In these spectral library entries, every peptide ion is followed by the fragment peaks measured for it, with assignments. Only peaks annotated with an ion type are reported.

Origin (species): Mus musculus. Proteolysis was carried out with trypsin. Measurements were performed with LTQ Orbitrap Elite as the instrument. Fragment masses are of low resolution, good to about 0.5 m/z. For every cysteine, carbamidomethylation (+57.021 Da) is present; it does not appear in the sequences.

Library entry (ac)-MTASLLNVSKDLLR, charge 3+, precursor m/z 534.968
  275.13 10 [b2]
  288.22 7 [y2]
  346.03 16 [b3]
  472.84 37 [y8++]
  516.24 56 [y4]
  546.34 26 [b5]
  547.46 5 [b5 isotope]
  629.35 46 [y11++]
  659.45 100 [b6]
  660.61 17 [b6 isotope]
Est. probability: 90%

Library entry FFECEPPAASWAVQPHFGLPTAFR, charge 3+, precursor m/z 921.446
  267.16 6 [a2]
  277.18 3 [b2-H2O]
  295.13 2 [b2]
  584.15 3 [b4]
  585.13 1 [b4 isotope]
  685.51 3 [y12++]
  713.16 10 [b5]
  857.78 4 [y15++]
  892.89 2 [y16++]
  977.26 5 [y18++]
  1025.95 100 [y19++]
  1090.28 4 [y20++]
  1170.02 4 [y21++]
  1235.02 5 [y22++]
Est. probability: 99%